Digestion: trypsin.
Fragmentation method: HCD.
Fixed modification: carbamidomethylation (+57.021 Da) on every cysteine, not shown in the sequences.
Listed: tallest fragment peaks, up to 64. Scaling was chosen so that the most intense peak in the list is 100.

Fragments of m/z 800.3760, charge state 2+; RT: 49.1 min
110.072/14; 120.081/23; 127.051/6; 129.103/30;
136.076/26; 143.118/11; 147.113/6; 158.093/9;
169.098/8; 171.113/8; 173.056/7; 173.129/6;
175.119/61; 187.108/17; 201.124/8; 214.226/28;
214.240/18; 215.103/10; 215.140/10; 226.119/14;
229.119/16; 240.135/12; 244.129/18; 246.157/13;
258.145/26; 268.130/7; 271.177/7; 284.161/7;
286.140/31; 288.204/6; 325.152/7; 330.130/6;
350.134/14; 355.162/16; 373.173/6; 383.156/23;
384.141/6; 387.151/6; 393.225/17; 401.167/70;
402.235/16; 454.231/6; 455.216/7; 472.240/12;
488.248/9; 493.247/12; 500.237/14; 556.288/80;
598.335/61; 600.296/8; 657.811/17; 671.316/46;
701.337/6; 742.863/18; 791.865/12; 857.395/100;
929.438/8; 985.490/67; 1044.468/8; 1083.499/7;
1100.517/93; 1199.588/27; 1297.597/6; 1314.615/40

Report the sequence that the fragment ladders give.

Precursor (2+) at m/z 800.3760: neutral mass 1598.737 Da.

y ladder, read from the C-terminal end, beginning with water plus a proton (19.018):
y1 175.119: +156.101 = R
y2 246.157: +71.038 = A
y3 393.225: +147.068 = F
y4 556.288: +163.063 = Y
y5 671.316: +115.028 = D
y6 857.395: +186.079 = W
y7 985.490: +128.095 = K
y8 1100.517: +115.027 = D
y9 1199.588: +99.071 = V
y10 1314.615: +115.027 = D
Step from the last y ion to MH+: 285.13 = a gap consistent with E + R, or V + W

b ions read from the N-terminal end; the starting point is a proton (1.007):
b2 173.056: +172.049 = a gap consistent with D + G
b3 286.140: +113.084 = L/I
b4 401.167: +115.027 = D
b5 500.237: +99.070 = V
b(n) 929.438: +429.201 = a gap of unknown composition
b(n) 1044.468: +115.030 = D

Together the steps give {172.049}LDVDKWDYFAR, with each open stretch written as its mass. Read L as L or I.

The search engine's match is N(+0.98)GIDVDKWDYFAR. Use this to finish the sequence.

N(+0.98)G weighs 172.048, for the gap of 172.049.
The whole peptide comes to 1598.737 Da, against 1598.737 measured.

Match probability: 99%
Peak identities: 120.081 is imm(F); 136.076 is imm(Y); 143.118 is internal GI-CO; 158.093 is y1-NH3; 171.113 is internal GI; 173.056 is b2; 175.119 is y1; 187.108 is internal DV-CO; 201.124 is internal ID-CO; 215.103 is internal DV; 229.119 is internal ID; 244.129 is internal DK; 246.157 is y2; 258.145 is a3; 268.130 is b3-H2O; 286.140 is b3; 330.130 is internal DVD; 373.173 is a4; 383.156 is b4-H2O; 384.141 is b4-NH3; 393.225 is y3; 401.167 is b4; 472.240 is a5; 493.247 is y7++; 500.237 is b5; 556.288 is y4; 600.296 is y9++; 657.811 is y10++; 671.316 is y5; 742.863 is y12++; 791.865 is p-NH3++; 857.395 is y6; 929.438 is b8; 985.490 is y7; 1044.468 is b9; 1083.499 is y8-NH3; 1100.517 is y8; 1199.588 is y9; 1297.597 is y10-NH3; 1314.615 is y10